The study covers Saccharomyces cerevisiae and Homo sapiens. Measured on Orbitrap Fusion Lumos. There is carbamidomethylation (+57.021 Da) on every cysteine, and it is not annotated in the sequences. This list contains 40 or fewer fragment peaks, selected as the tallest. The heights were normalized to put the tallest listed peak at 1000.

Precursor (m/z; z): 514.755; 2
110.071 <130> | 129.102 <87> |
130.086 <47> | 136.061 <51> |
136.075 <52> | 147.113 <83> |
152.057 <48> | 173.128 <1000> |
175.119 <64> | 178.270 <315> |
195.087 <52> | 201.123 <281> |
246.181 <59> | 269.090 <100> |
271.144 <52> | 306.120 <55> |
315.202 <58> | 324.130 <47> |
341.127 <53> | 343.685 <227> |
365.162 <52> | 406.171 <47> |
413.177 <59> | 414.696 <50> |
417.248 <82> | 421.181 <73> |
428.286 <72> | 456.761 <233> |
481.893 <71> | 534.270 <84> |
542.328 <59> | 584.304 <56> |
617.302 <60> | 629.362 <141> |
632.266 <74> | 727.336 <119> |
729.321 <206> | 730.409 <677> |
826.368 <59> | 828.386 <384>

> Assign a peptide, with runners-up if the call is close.
SLTSNIS(ph)VK (prob. 99%)

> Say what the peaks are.
173.128 a2, 730.409 y7-H3PO4, 828.386 y7, 201.123 b2, 629.362 y6-H3PO4, 727.336 y6, 129.102 y1-H2O, 147.113 y1, 428.286 y4-H3PO4, 542.328 y5-H3PO4, 246.181 y2, 413.177 y3, 315.202 y3-H3PO4, 414.696 y7²⁺, 130.086 y1-NH3